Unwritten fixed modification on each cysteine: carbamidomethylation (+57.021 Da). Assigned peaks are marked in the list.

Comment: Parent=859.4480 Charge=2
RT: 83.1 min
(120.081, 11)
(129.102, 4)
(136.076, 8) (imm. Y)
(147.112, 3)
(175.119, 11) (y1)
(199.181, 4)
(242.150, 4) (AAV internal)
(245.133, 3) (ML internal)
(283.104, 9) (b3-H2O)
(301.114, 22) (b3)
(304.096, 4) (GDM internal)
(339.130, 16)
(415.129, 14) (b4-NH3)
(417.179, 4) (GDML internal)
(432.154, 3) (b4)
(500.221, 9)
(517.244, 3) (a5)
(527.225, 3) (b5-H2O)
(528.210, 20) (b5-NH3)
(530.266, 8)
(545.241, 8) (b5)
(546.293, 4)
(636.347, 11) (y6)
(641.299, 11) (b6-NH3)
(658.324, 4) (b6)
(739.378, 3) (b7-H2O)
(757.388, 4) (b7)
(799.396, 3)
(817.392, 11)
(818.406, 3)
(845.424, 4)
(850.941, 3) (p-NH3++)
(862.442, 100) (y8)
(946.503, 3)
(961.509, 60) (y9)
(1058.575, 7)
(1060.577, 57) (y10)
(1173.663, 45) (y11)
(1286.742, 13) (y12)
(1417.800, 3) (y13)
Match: QGDMLLVVPEGYAAVR
Probability correct: 99%
Mods: none | Precursor error: -3.2 ppm | Backbone bonds with an ion: 8 of 15 | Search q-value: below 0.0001 | Species: Solanum lycopersicum | Observed mass: 1716.881 Da

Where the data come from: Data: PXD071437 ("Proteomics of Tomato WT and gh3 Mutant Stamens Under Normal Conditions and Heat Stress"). The analysed material came from Solanum lycopersicum. Conditions of this sample: strain: Micro-Tom; material: stamens from 10 mm floral buds. The peptides result from digestion with trypsin. Spectra were acquired on Q Exactive.